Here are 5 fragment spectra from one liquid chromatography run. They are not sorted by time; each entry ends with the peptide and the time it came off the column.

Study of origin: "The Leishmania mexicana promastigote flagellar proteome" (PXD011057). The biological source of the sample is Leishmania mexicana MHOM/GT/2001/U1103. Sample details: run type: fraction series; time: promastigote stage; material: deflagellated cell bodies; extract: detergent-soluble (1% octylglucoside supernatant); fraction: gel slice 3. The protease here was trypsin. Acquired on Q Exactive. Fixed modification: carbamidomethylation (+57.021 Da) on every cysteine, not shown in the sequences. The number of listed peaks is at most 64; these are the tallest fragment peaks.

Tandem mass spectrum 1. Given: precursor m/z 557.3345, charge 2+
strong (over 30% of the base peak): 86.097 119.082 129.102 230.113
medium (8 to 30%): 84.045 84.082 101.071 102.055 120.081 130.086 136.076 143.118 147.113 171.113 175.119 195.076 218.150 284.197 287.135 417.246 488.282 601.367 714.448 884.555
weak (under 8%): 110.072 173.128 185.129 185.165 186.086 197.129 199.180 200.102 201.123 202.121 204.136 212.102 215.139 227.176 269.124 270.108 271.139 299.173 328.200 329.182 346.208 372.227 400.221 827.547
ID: TQGLLLAAQAK - 0.99
Explained peaks: {"86.10": "imm L/I", "129.10": "y1-H2O", "230.11": "b2", "84.08": "imm K-NH3", "287.14": "b3", "488.28": "y5", "147.11": "y1", "601.37": "y6", "884.56": "y9", "417.25": "y4", "84.05": "imm Q-NH3", "130.09": "y1-NH3", "714.45": "y7", "284.20": "int. GLL", "218.15": "y2", "143.12": "int. GL-CO", "101.07": "imm Q", "171.11": "int. GL", "329.18": "y3-NH3", "199.18": "int. LL-CO", "346.21": "y3", "271.14": "int. AAQ", "201.12": "y2-NH3", "186.09": "int. QG", "227.18": "int. LL", "185.13": "int. LA", "200.10": "int. AQ", "212.10": "b2-H2O", "270.11": "b3-NH3", "372.23": "a4", "328.20": "y3-H2O", "269.12": "b3-H2O", "299.17": "int. QGL", "400.22": "b4", "202.12": "a2"}
tR = 28.9 min

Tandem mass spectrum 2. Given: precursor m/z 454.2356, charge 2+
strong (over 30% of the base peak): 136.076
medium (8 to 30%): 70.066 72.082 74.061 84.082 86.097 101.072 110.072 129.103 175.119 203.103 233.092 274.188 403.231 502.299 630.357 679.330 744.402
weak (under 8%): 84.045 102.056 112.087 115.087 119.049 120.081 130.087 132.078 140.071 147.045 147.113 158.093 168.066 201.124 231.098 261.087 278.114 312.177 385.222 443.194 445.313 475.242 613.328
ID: YNQVEVR - 0.99
Explained peaks: {"136.08": "imm Y", "175.12": "y1", "274.19": "y2", "630.36": "y5", "502.30": "y4", "403.23": "y3", "101.07": "imm Q", "744.40": "y6", "72.08": "imm V", "84.05": "imm E-H2O", "278.11": "b2", "158.09": "y1-NH3", "261.09": "b2-NH3", "102.06": "imm E", "613.33": "y5-NH3", "385.22": "y3-H2O", "112.09": "imm R-NH3"}
tR = 22.5 min

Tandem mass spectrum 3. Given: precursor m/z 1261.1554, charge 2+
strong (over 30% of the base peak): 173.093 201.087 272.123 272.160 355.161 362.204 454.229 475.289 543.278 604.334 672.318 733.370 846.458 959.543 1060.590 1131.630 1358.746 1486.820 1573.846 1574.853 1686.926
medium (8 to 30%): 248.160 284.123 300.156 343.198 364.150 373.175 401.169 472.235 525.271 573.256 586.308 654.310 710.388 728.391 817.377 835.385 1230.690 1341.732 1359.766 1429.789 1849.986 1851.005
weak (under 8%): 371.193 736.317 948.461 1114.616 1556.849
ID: TAVAEAEYLSGAQVATIIEELNTK - 0.99
Explained peaks: {"1574.85": "y15 13C", "846.46": "y7", "1573.85": "y15", "733.37": "y6", "604.33": "y5", "1131.63": "y10", "1486.82": "y14", "475.29": "y4", "173.09": "b2", "272.16": "b3", "454.23": "b5-H2O", "362.20": "y3", "201.09": "int. AE", "672.32": "b7", "1060.59": "y9", "1686.93": "y16", "272.12": "int. AEA", "543.28": "b6", "1358.75": "y12", "959.54": "y8", "1230.69": "y11", "654.31": "b7-H2O", "472.24": "b5", "835.39": "b8", "525.27": "b6-H2O", "817.38": "b8-H2O", "364.15": "int. AEY", "1341.73": "y12-NH3", "343.20": "b4", "248.16": "y2", "1429.79": "y13", "300.16": "int. VAE", "401.17": "int. AEAE", "1849.99": "y17", "948.46": "b9", "371.19": "int. AVAE"}
tR = 41.6 min

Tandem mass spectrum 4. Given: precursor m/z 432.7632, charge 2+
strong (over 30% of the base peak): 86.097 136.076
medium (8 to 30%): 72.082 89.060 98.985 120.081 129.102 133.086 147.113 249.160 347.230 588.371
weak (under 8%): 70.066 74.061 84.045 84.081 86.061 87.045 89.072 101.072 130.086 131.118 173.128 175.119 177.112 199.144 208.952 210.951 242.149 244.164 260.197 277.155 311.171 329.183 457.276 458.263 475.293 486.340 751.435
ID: LYLQSLK - 0.99
Explained peaks: {"86.10": "imm L/I", "136.08": "imm Y", "249.16": "a2", "588.37": "y5", "147.11": "y1", "347.23": "y3", "129.10": "y1-H2O", "84.08": "imm K-NH3", "751.44": "y6", "130.09": "y1-NH3", "311.17": "int. LQS-H2O", "277.16": "b2", "329.18": "int. LQS", "242.15": "int. LQ", "101.07": "imm Q", "260.20": "y2", "475.29": "y4", "457.28": "y4-H2O", "84.05": "imm Q-NH3", "458.26": "y4-NH3"}
tR = 30.0 min

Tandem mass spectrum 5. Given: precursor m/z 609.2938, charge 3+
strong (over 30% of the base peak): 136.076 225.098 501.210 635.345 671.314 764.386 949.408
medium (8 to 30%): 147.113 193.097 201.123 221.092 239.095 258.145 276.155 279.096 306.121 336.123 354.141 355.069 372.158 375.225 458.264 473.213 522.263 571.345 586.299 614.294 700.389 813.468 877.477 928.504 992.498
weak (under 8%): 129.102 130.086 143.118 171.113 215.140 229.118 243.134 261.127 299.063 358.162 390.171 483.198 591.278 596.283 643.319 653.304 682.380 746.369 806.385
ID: HSEFIGYDIELM(ox)VEK - 0.99
Explained peaks: {"136.08": "imm Y", "501.21": "b4", "671.31": "b6", "949.41": "b8", "764.39": "y6", "635.35": "y5", "225.10": "b2", "700.39": "y6-CH4SO", "614.29": "b5", "201.12": "int. DI-CO", "193.10": "int. GY-CO", "354.14": "b3", "372.16": "int. ELM(ox)-H2O", "375.23": "y3", "571.35": "y5-CH4SO", "473.21": "a4", "522.26": "y4", "458.26": "y4-CH4SO", "928.50": "y8-CH4SO", "147.11": "y1", "221.09": "int. GY", "586.30": "a5", "276.16": "y2", "258.15": "y2-H2O", "813.47": "y7-CH4SO", "992.50": "y8", "279.10": "int. YD", "877.48": "y7", "653.30": "b6-H2O", "243.13": "int. IE", "129.10": "y1-H2O", "130.09": "y1-NH3", "390.17": "int. ELM(ox)", "261.13": "int. LM(ox)", "483.20": "b4-H2O", "215.14": "int. IE-CO", "171.11": "int. IG", "596.28": "b5-H2O", "746.37": "y6-H2O", "229.12": "int. DI", "358.16": "int. DIE", "143.12": "int. IG-CO", "643.32": "a6"}
tR = 35.3 min